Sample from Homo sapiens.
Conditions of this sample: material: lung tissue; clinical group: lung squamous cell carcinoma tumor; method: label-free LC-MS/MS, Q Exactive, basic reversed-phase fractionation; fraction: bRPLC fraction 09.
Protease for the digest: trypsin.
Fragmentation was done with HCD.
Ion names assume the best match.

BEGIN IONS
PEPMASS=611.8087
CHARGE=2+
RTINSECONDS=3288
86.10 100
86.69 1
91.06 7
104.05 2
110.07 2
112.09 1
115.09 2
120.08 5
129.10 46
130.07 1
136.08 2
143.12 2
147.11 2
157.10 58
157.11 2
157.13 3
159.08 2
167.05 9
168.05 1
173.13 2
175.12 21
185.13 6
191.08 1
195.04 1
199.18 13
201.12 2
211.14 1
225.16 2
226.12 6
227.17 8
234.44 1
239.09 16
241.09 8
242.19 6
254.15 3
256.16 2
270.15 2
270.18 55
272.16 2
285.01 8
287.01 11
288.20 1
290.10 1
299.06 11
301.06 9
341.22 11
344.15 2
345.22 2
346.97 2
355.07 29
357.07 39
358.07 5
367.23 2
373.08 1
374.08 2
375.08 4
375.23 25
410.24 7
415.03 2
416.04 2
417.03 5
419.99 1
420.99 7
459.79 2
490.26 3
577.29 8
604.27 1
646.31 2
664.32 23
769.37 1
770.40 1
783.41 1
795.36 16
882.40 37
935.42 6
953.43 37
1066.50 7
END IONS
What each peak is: y1 175.12, y2 288.20, y3 375.23, y4 490.26, y5 577.29, y6 664.32, y7 795.36, y8 882.40, y9 953.43, y10 1066.50, b1 157.10, b2 270.18, b3 341.22, b6 646.31, b9 935.42, y1-H2O 157.11, b4-H2O 410.24, a1 129.10, a2 242.19, int(IA-CO) 157.13, int(AS) 159.08, int(SL-CO) 173.13, int(IA) 185.13, int(SL) 201.12, int(IAS-H2O) 254.15, int(IAS) 272.16, L/I immonium 86.10, M immonium 104.05, R-NH3 immonium 112.09
First choice: [+43.0058]-LIASMSSDSLR
Estimated confidence: 99%
Not ruled out: none found
Mods: carbamylation on the N-terminus
Chemical formula: C49H87N15O19S
Matched intensity: 67%
Bond coverage: 10 of 10
Source protein: Coagulation factor XIII A chain (F13A1, P00488)
Species: Homo sapiens
Observed mass: 1221.603 Da